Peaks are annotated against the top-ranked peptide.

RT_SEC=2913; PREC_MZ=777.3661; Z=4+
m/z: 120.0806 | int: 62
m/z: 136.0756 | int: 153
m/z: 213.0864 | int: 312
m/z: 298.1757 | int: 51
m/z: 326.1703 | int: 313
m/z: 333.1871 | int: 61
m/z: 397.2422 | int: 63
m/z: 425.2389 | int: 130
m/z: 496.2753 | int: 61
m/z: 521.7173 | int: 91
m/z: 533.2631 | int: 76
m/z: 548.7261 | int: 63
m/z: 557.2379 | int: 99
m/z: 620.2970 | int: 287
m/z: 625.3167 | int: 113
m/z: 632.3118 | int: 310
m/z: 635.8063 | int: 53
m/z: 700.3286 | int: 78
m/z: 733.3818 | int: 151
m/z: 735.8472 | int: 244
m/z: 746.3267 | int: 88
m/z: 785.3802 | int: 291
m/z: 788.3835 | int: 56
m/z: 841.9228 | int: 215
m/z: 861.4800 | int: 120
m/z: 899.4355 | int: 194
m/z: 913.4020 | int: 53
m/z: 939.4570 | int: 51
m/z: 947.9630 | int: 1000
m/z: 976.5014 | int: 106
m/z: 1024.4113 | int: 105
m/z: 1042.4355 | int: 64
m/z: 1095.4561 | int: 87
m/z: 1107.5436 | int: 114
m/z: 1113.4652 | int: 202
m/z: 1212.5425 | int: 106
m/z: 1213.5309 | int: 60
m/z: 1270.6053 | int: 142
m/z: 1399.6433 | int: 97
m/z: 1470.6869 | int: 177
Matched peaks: 120.0806 (immonium F) | 136.0756 (immonium Y) | 213.0864 (int(PD)) | 326.1703 (y9+++) | 333.1871 (y3+) | 425.2389 (int(VPDI)) | 496.2753 (int(PDIVA)) | 521.7173 (b8++) | 533.2631 (y5+) | 548.7261 (b9-NH3++) | 557.2379 (b9++) | 620.2970 (y6+) | 625.3167 (int(PDIVAE)) | 632.3118 (y17+++) | 635.8063 (y11++) | 700.3286 (y12++) | 733.3818 (y7+) | 735.8472 (y13++) | 746.3267 (b6-H2O+) | 785.3802 (y14++) | 841.9228 (y15++) | 861.4800 (y8+) | 899.4355 (y16++) | 939.4570 (y17-NH3++) | 947.9630 (y17++) | 976.5014 (y9+) | 1024.4113 (b8-H2O+) | 1042.4355 (b8+) | 1095.4561 (b9-H2O+) | 1107.5436 (y10+) | 1113.4652 (b9+) | 1212.5425 (b10+) | 1270.6053 (y11+) | 1399.6433 (y12+) | 1470.6869 (y13+)
Call: EAC[+71.0371]NKFYDAVPDIVAEYMDKISAETGR
Match probability: 0.70
Precursor neutral mass: 3105.435 Da

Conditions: Organism: Eubacterium maltosivorans. Experimental condition: material: cells; medium: basal medium with 2.5 g/L peptone and 2.5 g/L yeast extract; time: late exponential phase. The proteins underwent trypsin digestion. Fragmentation: HCD; instrument: Orbitrap Exploris 480.